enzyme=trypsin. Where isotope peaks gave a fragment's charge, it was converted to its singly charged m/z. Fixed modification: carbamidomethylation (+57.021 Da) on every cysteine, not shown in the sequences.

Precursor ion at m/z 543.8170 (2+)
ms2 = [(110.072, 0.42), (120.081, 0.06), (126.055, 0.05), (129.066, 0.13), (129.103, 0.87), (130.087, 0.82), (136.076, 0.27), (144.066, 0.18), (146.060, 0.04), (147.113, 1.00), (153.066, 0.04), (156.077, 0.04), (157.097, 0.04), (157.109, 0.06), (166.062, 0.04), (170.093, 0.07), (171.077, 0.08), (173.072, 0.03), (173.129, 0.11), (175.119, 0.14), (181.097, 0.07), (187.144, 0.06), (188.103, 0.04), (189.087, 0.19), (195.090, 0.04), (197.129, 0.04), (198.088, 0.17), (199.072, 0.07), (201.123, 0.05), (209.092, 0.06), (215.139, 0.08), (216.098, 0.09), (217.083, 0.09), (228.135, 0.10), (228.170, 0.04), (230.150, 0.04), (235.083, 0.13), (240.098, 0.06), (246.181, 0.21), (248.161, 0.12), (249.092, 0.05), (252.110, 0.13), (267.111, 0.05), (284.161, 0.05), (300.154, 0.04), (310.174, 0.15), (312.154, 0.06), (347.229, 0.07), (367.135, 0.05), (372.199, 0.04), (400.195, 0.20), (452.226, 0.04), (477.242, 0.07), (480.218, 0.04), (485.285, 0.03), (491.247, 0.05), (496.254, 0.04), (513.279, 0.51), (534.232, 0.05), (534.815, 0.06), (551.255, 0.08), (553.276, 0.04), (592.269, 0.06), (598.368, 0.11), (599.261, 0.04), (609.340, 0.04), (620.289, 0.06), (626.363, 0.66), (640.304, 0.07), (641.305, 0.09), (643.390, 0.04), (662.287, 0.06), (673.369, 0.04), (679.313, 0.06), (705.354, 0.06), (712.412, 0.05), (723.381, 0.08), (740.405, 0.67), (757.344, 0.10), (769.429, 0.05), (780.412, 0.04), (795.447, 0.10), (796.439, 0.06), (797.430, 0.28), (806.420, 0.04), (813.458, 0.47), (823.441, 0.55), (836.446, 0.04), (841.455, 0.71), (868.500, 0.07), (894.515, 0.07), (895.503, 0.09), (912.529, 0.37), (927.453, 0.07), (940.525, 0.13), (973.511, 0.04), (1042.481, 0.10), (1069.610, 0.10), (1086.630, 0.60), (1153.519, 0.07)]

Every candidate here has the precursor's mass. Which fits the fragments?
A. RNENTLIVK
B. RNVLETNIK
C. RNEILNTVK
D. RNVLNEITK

Answer: C (RNEILNTVK). The b and y ion matches total 5 for A, 2 for B, 9 for C and 3 for D.

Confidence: confident
Peak labels:
m/z 147.113: y_1
m/z 129.103: y_1-H2O
m/z 130.087: y_1-NH3
m/z 841.455: b_7
m/z 740.405: b_6
m/z 626.363: b_5
m/z 1086.630: parent
m/z 823.441: b_7-H2O
m/z 513.279: b_4
m/z 813.458: a_7
m/z 912.529: a_8
m/z 246.181: y_2
m/z 400.195: b_3
m/z 198.088: internal-NT-H2O
m/z 940.525: b_8
m/z 173.129: internal-TV-CO
m/z 598.368: a_5
m/z 228.135: internal-LN
m/z 216.098: internal-NT
m/z 723.381: b_6-NH3
m/z 347.229: y_3
m/z 534.815: parent-H2O++
m/z 201.123: internal-TV
m/z 712.412: a_6
m/z 496.254: b_4-NH3
m/z 228.170: y_2-H2O
m/z 188.103: internal-NT-CO
m/z 372.199: a_3
m/z 609.340: b_5-NH3
m/z 485.285: a_4